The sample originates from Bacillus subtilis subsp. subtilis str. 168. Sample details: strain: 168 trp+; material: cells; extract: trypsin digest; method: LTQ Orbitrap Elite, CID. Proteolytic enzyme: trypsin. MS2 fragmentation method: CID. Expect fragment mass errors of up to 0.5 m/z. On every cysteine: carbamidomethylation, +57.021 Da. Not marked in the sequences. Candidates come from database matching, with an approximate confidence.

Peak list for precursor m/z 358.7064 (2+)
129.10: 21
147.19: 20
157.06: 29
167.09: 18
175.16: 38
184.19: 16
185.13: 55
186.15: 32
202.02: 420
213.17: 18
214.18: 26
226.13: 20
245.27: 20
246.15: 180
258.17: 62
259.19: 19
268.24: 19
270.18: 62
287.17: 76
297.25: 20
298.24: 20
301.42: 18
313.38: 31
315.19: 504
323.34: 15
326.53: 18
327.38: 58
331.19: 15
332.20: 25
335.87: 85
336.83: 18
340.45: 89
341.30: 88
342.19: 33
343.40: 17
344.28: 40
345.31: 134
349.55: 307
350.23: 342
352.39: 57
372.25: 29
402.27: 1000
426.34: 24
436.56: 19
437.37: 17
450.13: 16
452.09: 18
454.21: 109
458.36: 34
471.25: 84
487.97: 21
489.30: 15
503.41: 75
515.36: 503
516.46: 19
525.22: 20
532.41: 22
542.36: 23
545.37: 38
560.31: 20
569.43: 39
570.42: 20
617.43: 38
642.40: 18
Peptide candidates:
1. SNIGVAR [near certain]
Modifications: none | Formula: C29H53N11O10 | Theoretical neutral mass: 715.3977 Da | Mass error: +0.8 ppm | Bonds covered: 5 of 6 | Protein: Protein translocase subunit SecDF (secDF, O32047) | Location: 522-528 | Precursor neutral mass: 715.398 Da | Order not shown by the fragments: S1-N2
Ion assignments:
* 175.16 = y_1
* 246.15 = y_2
* 345.31 = y_3
* 402.27 = y_4
* 515.36 = y_5
* 258.17 = y_5++
* 202.02 = b_2
* 315.19 = b_3
* 372.25 = b_4
* 471.25 = b_5
* 542.36 = b_6
* 157.06 = y_1-H2O
* 185.13 = b_2-NH3
* 298.24 = b_3-NH3
* 454.21 = b_5-NH3
* 287.17 = a_3
* 349.55 = precursor-H2O++
* 516.46 = y_5 iso1